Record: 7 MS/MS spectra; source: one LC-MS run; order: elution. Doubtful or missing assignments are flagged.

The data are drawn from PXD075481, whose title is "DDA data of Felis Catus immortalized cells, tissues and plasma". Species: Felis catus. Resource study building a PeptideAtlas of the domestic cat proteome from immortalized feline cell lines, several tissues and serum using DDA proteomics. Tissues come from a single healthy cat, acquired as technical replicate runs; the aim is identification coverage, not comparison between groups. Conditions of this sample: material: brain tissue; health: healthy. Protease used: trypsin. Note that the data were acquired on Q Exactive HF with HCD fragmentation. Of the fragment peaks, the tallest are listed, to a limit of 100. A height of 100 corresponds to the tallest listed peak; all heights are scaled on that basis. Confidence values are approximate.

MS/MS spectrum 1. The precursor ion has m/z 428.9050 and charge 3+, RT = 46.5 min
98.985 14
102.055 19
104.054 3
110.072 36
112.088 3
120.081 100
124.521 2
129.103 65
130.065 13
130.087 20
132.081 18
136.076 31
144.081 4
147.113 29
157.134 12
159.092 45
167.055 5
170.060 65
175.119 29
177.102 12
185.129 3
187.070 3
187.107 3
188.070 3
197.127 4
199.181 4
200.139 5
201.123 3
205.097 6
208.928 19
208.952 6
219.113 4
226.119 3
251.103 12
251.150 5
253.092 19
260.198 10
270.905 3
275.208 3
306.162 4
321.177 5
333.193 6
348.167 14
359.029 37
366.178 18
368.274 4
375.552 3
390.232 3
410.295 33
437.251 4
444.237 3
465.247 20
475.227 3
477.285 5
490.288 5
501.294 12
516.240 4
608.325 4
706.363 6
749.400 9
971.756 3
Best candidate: HDLVISETELK picked at isotope +1
Probability correct: 0.99
Peak labels:
| m/z | ion |
|---|---|
| 129.103 | y1-H2O |
| 110.072 | imm H |
| 147.113 | y1 |
| 465.247 | b4 |
| 130.087 | y1-NH3 |
| 253.092 | b2 |
| 102.055 | imm E |
| 366.178 | b3 |
| 348.167 | b3-H2O |
| 260.198 | y2 |
| 706.363 | y6 |
| 490.288 | y4 |
| 437.251 | a4 |

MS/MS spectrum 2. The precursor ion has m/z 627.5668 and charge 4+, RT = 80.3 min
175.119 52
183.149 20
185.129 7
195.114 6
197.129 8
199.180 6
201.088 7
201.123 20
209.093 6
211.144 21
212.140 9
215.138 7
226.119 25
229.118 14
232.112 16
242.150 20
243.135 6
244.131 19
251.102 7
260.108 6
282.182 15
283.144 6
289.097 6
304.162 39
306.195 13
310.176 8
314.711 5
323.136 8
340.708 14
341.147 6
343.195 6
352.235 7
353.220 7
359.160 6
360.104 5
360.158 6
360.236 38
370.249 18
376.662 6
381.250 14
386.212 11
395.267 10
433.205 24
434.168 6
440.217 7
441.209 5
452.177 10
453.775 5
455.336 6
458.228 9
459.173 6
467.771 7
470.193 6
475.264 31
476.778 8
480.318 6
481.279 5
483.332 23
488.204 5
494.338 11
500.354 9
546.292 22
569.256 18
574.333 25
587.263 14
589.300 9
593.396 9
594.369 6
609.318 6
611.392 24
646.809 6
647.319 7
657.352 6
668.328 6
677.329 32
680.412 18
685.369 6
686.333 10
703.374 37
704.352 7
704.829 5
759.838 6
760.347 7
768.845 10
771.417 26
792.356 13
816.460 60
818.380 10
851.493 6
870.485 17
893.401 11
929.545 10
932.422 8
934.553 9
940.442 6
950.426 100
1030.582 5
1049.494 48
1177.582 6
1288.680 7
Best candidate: KLQIQC[+57.0215]VVEDDKVGTDMLEER picked at isotope +2
Probability correct: 0.99
Peak labels:
| m/z | ion |
|---|---|
| 950.426 | y8 |
| 175.119 | y1 |
| 1049.494 | y9 |
| 304.162 | y2 |
| 677.329 | y5 |
| 771.417 | b6 |
| 611.392 | b5 |
| 433.205 | y3 |
| 483.332 | b4 |
| 546.292 | y4 |
| 201.123 | internal VE-CO |
| 242.150 | internal LQ |
| 244.131 | internal DK |
| 370.249 | b3 |
| 870.485 | b7 |
| 232.112 | internal C[+57.0215]V-CO |
| 229.118 | internal VE |
| 306.195 | b5^2 |
| 792.356 | y6 |
| 386.212 | b6^2 |
| 893.401 | y7 |
| 818.380 | y14^2 |
| 768.845 | y13^2 |
| 589.300 | y10^2 |
| 458.228 | internal DDKV |
| 932.422 | y8-H2O |
| 215.138 | internal LE-CO |
| 352.235 | b3-H2O |
| 353.220 | b3-NH3 |
| 594.369 | b5-NH3 |
| 455.336 | a4 |
| 243.135 | internal LE |
| 260.108 | internal C[+57.0215]V |
| 289.097 | internal QC[+57.0215] |
| 459.173 | internal VEDD |
| 646.809 | y11^2 |
| 759.838 | y13-H2O^2 |
| 1177.582 | y10 |
| 343.195 | internal DKV |
| 360.158 | internal DML |
| 360.104 | internal EDD |

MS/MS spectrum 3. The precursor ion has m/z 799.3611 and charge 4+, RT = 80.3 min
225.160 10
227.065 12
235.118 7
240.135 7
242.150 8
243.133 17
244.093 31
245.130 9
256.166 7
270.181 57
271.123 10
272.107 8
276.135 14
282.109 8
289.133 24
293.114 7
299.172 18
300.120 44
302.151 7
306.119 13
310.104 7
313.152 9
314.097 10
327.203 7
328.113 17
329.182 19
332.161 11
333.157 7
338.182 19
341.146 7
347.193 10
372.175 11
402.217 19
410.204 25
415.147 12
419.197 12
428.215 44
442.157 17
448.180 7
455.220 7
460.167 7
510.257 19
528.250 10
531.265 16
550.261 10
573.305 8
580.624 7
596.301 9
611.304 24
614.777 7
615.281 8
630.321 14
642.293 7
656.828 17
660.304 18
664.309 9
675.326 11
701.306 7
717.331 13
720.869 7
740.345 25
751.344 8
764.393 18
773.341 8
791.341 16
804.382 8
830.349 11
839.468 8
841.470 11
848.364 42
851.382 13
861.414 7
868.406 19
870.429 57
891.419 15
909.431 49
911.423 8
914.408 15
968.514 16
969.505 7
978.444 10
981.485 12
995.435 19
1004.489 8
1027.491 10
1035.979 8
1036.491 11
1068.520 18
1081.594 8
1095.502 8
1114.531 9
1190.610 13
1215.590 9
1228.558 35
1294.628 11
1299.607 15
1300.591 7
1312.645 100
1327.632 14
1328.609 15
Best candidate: C[+57.0215]KLEEMGFQDTDPDSKPFSLQETYEAK picked at isotope +1
Probability correct: 0.80
Other candidates: C[+57.0215]KLEEMGFQ[+0.9840]DTDPDSKPFSLQETYEAK - 0.20
Peak labels, taking the likeliest candidate:
| m/z | ion |
|---|---|
| 1312.645 | y11 |
| 870.429 | y15^2 |
| 300.120 | internal PDS |
| 428.215 | internal PDSK |
| 848.364 | b7 |
| 740.345 | y6 |
| 289.133 | b2 |
| 611.304 | y5 |
| 868.406 | y7 |
| 995.435 | b8 |
| 329.182 | y3-H2O |
| 510.257 | y4 |
| 402.217 | b3 |
| 764.393 | y13^2 |
| 1068.520 | y9 |
| 660.304 | b5 |
| 328.113 | internal DPD |
| 656.828 | y11^2 |
| 791.341 | b6 |
| 531.265 | b4 |
| 851.382 | y7-NH3 |
| 415.147 | internal DPDS |
| 981.485 | y8 |
| 332.161 | internal PFS |
| 830.349 | b7-H2O |
| 372.175 | internal LEE |
| 1294.628 | y11-H2O |
| 347.193 | y3 |
| 271.123 | b2-H2O |
| 1215.590 | y10 |
| 773.341 | b6-H2O |
| 272.107 | b2-NH3 |
| 573.305 | internal PFSLQ |
| 282.109 | internal PDS-H2O |
| 1035.979 | y18^2 |
| 720.869 | y12^2 |
| 333.157 | internal GFQ |
| 460.167 | internal QDTD |
| 580.624 | y15^3 |
| 448.180 | internal GFQD |
| 642.293 | b5-H2O |

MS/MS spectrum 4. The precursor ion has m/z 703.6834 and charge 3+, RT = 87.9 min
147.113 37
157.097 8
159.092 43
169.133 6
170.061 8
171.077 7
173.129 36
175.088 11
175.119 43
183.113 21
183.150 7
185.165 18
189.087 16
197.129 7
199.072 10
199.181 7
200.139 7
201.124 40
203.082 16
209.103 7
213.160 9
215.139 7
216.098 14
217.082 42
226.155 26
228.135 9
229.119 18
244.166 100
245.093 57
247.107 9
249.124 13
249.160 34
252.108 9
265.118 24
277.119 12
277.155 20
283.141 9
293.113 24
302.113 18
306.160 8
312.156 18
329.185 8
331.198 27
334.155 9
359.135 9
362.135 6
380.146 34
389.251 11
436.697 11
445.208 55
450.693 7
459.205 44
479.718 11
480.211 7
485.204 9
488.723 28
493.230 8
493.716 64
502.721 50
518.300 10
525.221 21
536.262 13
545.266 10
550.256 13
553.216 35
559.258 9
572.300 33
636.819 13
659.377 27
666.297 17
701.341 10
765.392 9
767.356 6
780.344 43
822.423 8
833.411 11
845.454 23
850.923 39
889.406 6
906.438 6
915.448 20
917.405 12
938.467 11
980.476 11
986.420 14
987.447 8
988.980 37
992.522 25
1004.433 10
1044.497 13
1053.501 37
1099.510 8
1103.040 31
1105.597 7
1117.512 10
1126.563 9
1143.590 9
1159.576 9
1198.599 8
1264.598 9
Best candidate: FN[-17.0265]GGGHINHSIFWTNLSPK
Probability correct: 0.75
Peak labels:
| m/z | ion |
|---|---|
| 244.166 | y2 |
| 493.716 | b10-H2O^2 |
| 245.093 | b2 |
| 502.721 | b10^2 |
| 459.205 | b9^2 |
| 159.092 | imm W |
| 780.344 | b8 |
| 147.113 | y1 |
| 553.216 | b6 |
| 331.198 | y3 |
| 659.377 | y6 |
| 226.155 | y2-H2O |
| 992.522 | y8 |
| 845.454 | y7 |
| 525.221 | a6 |
| 302.113 | b3 |
| 666.297 | b7 |
| 986.420 | b10-H2O |
| 550.256 | b11-H2O^2 |
| 917.405 | b9 |
| 1004.433 | b10 |
| 1117.512 | b11 |
| 559.258 | b11^2 |
| 359.135 | b4 |
| 1264.598 | b12 |
| 252.108 | internal GGH |
| 329.185 | internal TNL |
| 1099.510 | b11-H2O |
| 157.097 | y3-H2O^2 |
| 1105.597 | y9 |
| 450.693 | b9-NH3^2 |
| 767.356 | b14-H2O^2 |
| 889.406 | a9 |

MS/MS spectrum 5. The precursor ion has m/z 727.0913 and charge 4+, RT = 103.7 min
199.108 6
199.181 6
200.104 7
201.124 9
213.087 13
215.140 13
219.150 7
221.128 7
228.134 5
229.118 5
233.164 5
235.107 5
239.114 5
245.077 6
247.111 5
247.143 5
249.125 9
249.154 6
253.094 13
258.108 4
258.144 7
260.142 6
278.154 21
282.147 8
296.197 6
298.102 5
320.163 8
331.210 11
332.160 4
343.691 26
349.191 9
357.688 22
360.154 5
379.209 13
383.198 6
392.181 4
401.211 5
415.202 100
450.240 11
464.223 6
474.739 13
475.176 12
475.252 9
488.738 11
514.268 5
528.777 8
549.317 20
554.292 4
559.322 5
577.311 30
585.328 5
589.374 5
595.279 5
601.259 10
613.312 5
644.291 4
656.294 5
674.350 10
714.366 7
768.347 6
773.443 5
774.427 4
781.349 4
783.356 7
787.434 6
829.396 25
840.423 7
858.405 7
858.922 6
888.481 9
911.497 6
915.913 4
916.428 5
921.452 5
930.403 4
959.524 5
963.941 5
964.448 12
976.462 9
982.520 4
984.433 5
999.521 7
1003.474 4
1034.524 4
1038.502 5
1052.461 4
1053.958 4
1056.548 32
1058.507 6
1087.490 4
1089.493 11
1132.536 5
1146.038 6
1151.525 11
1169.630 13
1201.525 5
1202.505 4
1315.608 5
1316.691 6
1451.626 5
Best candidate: YRGSIHDFPDFDPSRDAEALYTAMK picked at isotope +3
Probability correct: 0.90
Peak labels:
| m/z | ion |
|---|---|
| 415.202 | b7^2 |
| 577.311 | b5 |
| 829.396 | b7 |
| 357.688 | b6^2 |
| 278.154 | y2 |
| 549.317 | a5 |
| 964.448 | y17^2 M+1 |
| 488.738 | b8^2 |
| 450.240 | y4 |
| 976.462 | b8 |
| 349.191 | y3 |
| 714.366 | b6 |
| 258.144 | internal GSI |
| 260.142 | y2-H2O |
| 464.223 | b4 |
| 613.312 | y5 |
| 360.154 | internal DFP |
| 963.941 | y17^2 |
| 332.160 | y3-NH3 |

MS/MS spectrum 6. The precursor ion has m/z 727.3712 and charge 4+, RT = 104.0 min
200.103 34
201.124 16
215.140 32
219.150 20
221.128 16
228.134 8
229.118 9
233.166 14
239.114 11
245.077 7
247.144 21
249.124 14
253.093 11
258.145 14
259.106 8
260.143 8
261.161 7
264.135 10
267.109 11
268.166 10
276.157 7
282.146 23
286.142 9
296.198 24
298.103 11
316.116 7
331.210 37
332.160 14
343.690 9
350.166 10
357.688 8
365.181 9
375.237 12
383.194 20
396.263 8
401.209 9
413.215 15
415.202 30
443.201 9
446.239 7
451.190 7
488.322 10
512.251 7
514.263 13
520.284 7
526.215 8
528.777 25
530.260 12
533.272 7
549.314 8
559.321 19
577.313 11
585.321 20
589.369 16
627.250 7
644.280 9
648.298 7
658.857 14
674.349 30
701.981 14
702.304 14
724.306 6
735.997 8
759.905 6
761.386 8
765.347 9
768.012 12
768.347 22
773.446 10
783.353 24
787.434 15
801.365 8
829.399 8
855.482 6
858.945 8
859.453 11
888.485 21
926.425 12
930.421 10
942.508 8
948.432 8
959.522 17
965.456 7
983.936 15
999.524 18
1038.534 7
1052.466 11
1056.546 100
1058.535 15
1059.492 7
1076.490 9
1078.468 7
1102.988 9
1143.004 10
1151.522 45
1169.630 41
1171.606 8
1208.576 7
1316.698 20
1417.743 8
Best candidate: EADLDKEFQLPTTTFIGGSEHTLSLR picked at isotope +1
Probability correct: 0.98
Peak labels:
| m/z | ion |
|---|---|
| 1056.546 | y10 |
| 1169.630 | y11 |
| 528.777 | y10^2 |
| 783.353 | b7-H2O |
| 585.321 | y11^2 |
| 1316.698 | y12 |
| 999.524 | y9 |
| 589.369 | y5 |
| 658.857 | y12^2 |
| 375.237 | y3 |
| 859.453 | y16^2 M+1 |
| 298.103 | b3-H2O |
| 488.322 | y4 |
| 930.421 | b8-H2O |
| 1076.490 | b9 |
| 942.508 | y8 |
| 948.432 | b8 |
| 228.134 | internal IGG |
| 858.945 | y16^2 |
| 1417.743 | y13 |
| 801.365 | b7 |
| 526.215 | b5-H2O |
| 533.272 | internal KEFQ |
| 316.116 | b3 |
| 1038.534 | y10-H2O |
| 759.905 | y14^2 |
| 855.482 | y7 |

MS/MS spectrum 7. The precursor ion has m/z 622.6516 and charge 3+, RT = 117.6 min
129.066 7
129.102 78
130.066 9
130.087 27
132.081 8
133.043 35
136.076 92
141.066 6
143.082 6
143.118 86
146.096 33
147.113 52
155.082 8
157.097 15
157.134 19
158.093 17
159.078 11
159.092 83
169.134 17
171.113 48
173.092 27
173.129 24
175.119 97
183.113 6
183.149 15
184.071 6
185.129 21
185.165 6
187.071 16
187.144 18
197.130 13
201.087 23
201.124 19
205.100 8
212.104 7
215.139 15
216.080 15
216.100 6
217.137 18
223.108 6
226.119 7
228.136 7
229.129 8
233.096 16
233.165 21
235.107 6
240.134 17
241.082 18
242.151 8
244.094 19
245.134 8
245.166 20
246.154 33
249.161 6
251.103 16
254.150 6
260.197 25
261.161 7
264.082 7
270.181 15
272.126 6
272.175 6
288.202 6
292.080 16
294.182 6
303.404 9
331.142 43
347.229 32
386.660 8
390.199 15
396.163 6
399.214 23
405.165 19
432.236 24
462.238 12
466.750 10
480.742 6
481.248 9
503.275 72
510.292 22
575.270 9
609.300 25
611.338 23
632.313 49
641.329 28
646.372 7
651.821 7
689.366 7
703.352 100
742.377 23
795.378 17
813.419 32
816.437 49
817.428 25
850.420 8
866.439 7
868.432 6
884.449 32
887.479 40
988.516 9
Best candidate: IGVFSYGSGLAATMYSLK picked at isotope +1
Probability correct: 0.99
Peak labels:
| m/z | ion |
|---|---|
| 136.076 | imm Y |
| 143.118 | a2 |
| 129.102 | y1-H2O |
| 147.113 | y1 |
| 171.113 | b2 |
| 347.229 | y3 |
| 884.449 | y8 |
| 813.419 | y7 |
| 641.329 | y5 |
| 130.087 | y1-NH3 |
| 260.197 | y2 |
| 742.377 | y6 |
| 510.292 | y4 |
| 270.181 | b3 |
| 850.420 | b9-H2O |
| 242.151 | internal GLA |
| 866.439 | y8-H2O |
| 868.432 | b9 |